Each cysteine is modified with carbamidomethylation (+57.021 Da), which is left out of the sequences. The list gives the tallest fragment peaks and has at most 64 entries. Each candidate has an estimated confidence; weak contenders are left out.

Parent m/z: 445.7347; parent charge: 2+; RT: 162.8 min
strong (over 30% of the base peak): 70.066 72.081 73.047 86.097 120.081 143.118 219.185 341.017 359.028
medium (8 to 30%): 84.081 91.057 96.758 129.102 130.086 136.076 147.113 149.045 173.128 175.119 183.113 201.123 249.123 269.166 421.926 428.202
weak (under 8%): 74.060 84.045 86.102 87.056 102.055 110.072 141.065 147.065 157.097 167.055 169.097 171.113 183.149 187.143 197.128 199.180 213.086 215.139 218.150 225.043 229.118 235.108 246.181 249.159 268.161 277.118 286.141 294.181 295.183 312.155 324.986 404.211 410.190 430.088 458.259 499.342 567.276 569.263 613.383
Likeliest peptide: GLDFPDVK
Estimated confidence: secure, 98%
Not ruled out: n/a
PTMs: none; Precursor error: +0.4 ppm; Intensity explained: 41%; Bonds covered: 5 of 7; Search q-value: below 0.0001; Source protein: RNA helicase (TRIADDRAFT_51106, B3SBY3)
Peak annotations: 147.113 (y1 +K), 246.181 (y2 +V), 458.259 (y4 +PD), 171.113 (b2 +GL), 286.141 (b3 +D), 129.102 (y1-H2O), 130.086 (y1-NH3), 143.118 (a2), 312.155 (int PDV), 70.066 (imm. P), 72.081 (imm. V), 84.081 (imm. K-NH3), 86.097 (imm. L/I), 120.081 (imm. F)

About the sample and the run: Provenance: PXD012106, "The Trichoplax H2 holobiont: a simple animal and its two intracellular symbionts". The sample was obtained from Trichoplax sp. H2. Conditions of this sample: material: whole animals. enzyme=trypsin. Fragmentation was carried out by HCD, with Q Exactive as the instrument.